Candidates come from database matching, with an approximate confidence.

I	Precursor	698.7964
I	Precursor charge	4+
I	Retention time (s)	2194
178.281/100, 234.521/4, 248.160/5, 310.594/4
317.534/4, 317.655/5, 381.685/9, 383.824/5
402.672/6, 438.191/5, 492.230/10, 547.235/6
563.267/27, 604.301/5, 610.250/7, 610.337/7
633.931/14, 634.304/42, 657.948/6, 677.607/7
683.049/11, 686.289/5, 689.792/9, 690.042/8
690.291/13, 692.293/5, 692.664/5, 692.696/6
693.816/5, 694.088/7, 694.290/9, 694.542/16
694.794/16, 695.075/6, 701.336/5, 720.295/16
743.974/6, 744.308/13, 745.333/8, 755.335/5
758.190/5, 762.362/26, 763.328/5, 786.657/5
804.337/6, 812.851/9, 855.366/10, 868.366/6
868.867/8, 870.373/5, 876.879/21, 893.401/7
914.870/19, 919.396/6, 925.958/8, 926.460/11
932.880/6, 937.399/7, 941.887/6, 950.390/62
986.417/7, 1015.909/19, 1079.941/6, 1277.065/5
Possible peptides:
  SDKTDSSTAM[+15.9949]QDMREEAMQAADETK (very high)
Molecular formula: C107H178N32O49S3; Calculated mass: 2791.1583 Da; Precursor mass error: -0.6 ppm; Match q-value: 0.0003; Protein: Uncharacterized protein YtxH (ytxH, P40780); Location: 101-125; Species: Bacillus subtilis; Precursor neutral mass: 2791.156 Da; Order not fixed by the main ion series: S1-D5, S6-M10, M13-E16, D22-E23, T24-K25
Peak annotations: 248.160 y2, 492.230 y4, 563.267 y5, 634.304 y6, 317.655 y6^2+, 762.362 y7, 381.685 y7^2+, 755.335 y13^2+, 812.851 y14^2+, 876.879 y15^2+, 547.235 b5, 914.870 b16^2+, 610.250 b16^3+, 950.390 b17^2+, 633.931 b17^3+, 1015.909 b18^2+, 677.607 b18^3+, 1079.941 b19^2+, 720.295 b19^3+, 743.974 b20^3+, 745.333 y7-NH3, 868.366 y15-NH3^2+, 804.337 b8-H2O, 402.672 b8-H2O^2+, 438.191 b9-H2O^2+, 694.290 parent-H2O^4+, 694.542 parent-NH3^4+, 694.794 parent-NH3^4+ 13C, 744.308 b20^3+ 13C, 868.867 y15-NH3^2+ 13C

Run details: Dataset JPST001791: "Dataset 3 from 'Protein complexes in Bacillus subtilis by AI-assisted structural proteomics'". The material is from Bacillus subtilis subsp. subtilis str. 168. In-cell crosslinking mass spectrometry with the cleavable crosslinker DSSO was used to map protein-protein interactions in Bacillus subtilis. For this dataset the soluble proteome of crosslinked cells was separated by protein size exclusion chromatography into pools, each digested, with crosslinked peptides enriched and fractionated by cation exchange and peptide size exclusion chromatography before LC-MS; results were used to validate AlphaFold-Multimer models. Recorded for this sample: strain: 168; material: cells, soluble proteome; treatment: in-cell crosslinking with DSSO; extract: crosslinked peptides enriched by cation exchange and size exclusion chromatography. Proteolytic enzyme: trypsin. What were the spectra measured on? Orbitrap Fusion Lumos.